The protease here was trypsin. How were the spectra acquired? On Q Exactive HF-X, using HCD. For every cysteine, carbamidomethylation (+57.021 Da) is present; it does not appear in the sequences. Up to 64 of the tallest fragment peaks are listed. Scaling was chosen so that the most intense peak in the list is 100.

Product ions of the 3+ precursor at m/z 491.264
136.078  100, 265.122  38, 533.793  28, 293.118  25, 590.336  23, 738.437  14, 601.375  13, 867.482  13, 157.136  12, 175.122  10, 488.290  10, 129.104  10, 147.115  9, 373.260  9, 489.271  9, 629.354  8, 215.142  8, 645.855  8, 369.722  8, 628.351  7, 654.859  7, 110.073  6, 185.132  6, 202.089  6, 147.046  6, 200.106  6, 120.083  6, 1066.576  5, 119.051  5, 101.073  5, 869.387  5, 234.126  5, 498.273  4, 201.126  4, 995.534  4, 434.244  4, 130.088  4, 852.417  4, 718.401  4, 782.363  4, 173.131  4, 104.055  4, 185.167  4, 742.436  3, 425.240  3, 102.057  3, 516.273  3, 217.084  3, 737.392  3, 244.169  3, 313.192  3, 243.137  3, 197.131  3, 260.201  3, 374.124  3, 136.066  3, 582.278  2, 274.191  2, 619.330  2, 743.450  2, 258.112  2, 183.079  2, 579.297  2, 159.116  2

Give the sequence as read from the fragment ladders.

The precursor ion at m/z 491.264 carries charge 3+, so its neutral mass is 1470.770 Da.

From the C-terminus, the y series, with water plus one proton (19.018) as its origin:
y1 175.122: +156.104 = R
y2 274.191: +99.069 = V
y3 373.260: +99.069 = V
y4 488.290: +115.030 = D
y5 601.375: +113.085 = L/I
y6 738.437: +137.062 = H
y7 867.482: +129.045 = E
y8 995.534: +128.052 = Q
y9 1066.576: +71.042 = A
Remaining mass between the last y ion and MH+: 405.20 = residues left unassigned

Combined: <gap 405.20>AQEHLDVVR. These steps give only the mass of each gap. I and L are not distinguished.

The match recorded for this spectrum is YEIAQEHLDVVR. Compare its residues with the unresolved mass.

YEI weighs 405.190, for the gap of 405.20.
The whole peptide comes to 1470.747 Da, against 1470.770 measured.

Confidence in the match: confident
Assignments: 101.073 (imm. Q), 102.057 (imm. E), 110.073 (imm. H), 136.078 (imm. Y), 157.136 (int IA-CO), 175.122 (y1), 185.132 (int IA), 200.106 (int AQ), 215.142 (int EI-CO), 243.137 (int EI), 258.112 (int QE), 265.122 (a2), 274.191 (y2), 293.118 (b2), 313.192 (int IAQ), 369.722 (y6++), 373.260 (y3), 425.240 (y7-H2O++), 434.244 (y7++), 488.290 (y4), 489.271 (y8-H2O++), 498.273 (y8++), 533.793 (y9++), 590.336 (y10++), 601.375 (y5), 645.855 (y11-H2O++), 654.859 (y11++), 738.437 (y6), 867.482 (y7), 995.534 (y8), 1066.576 (y9)